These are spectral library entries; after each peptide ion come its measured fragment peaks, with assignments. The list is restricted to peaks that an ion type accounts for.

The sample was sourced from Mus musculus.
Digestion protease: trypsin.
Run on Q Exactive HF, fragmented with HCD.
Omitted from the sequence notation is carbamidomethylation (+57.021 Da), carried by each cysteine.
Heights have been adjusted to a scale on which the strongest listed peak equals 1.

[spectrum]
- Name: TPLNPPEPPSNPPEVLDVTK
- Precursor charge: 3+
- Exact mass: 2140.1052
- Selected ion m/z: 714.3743
m/z	相対強度	帰属
167.081	0.10	int. PS-H2O
185.091	0.06	int. PS
195.113	0.13	int. PP
199.107	0.10	b2
201.123	0.06	int. VT
227.102	0.17	int. PE
248.160	0.14	y2
264.134	0.10	int. PPS-H2O
281.124	0.07	int. PSN-H2O
282.144	0.07	int. PPS
299.135	0.08	int. PSN
312.192	0.07	b3
324.155	0.51	int. PPE
325.188	0.07	int. PLN
326.171	0.08	int. PEV
347.229	0.17	y3
396.188	0.25	int. PPSN
409.208	0.10	b4-NH3
423.223	0.08	int. PPEV
426.234	0.46	b4
438.199	0.08	int. NPPE
450.754	0.20	y8++
462.254	0.11	y4
499.282	0.76	y9++
523.287	0.11	b5
554.282	0.14	int. PEVLD
575.340	0.13	y5
605.293	0.10	int. PPEPPS
651.334	0.30	int. PPEVLD
696.869	0.21	y13++
731.372	0.11	b7-H2O
732.356	0.25	b7-NH3
749.381	1.00	b7
803.458	0.12	y7
846.433	0.07	b8
900.503	0.92	y8
997.556	0.96	y9
1030.512	0.07	b10
1111.601	0.11	y10
1126.549	0.07	b11-H2O
1144.564	0.23	b11
1198.635	0.08	y11
Confidence: 0.98

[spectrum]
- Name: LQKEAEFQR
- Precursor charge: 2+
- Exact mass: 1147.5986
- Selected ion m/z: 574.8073
m/z	相対強度	帰属
84.045	0.05	imm(E-H2O)
84.081	0.35	imm(K-NH3)
86.097	0.76	imm(L/I)
175.119	0.18	y1
225.123	0.21	b2-NH3
242.150	0.36	b2
303.178	0.07	y2
445.724	0.14	y7-NH3++
450.244	0.20	y3
454.234	0.36	y7++
499.286	0.09	b4
509.257	0.23	y8-H2O++
509.752	0.31	y8-NH3++
518.267	0.05	y8++
566.287	0.11	parent-NH3++
579.290	0.14	y4
650.325	0.57	y5
761.360	0.09	y6-H2O
779.370	0.91	y6
890.437	0.07	y7-NH3
907.464	1.00	y7
Confidence: 0.99